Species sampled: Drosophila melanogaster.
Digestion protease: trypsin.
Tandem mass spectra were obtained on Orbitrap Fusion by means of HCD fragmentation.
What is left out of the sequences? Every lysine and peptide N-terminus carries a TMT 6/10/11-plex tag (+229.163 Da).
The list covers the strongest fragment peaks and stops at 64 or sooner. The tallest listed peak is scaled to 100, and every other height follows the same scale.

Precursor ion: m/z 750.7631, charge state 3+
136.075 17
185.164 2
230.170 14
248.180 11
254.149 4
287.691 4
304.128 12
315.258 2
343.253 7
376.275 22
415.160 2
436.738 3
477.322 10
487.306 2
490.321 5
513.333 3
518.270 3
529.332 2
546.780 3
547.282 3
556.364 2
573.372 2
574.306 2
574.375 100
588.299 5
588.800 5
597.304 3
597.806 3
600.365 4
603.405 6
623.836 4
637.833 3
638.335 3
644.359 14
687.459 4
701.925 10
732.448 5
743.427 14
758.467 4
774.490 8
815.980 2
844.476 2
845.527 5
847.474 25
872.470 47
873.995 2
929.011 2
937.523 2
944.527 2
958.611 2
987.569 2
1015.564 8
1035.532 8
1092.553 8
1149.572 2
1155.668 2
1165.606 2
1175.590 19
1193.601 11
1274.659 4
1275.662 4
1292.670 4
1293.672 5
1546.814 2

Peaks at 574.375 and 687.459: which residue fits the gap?
Measured gap 113.084 versus residue mass 113.084: a match to leucine or isoleucine (L/I).

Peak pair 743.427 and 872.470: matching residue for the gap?
The gap equals 129.043 and corresponds to glutamate (E), which has a residue mass of 129.043.

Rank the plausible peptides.
IWDVEYGTVIASIPTK
Confidence: near certain

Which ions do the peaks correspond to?
y1 (376.28), y2 (477.32), y3 (574.38), y3^2 (287.69), y4 (687.46), y5 (774.49), y6 (845.53), y7 (958.61), b1 (343.25), b2 (529.33), b3 (644.36), b4 (743.43), b5 (872.47), b6 (1035.53), b7 (1092.55), b8 (1193.60), b9 (1292.67), y3-H2O (556.36), b8-H2O (1175.59), b9-H2O (1274.66), a1 (315.26), a5 (844.48), a8 (1165.61), imm Y (136.08), whole tag (230.17), b9-H2O M+1 (1275.66), b9 M+1 (1293.67)

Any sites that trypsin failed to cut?
No, none.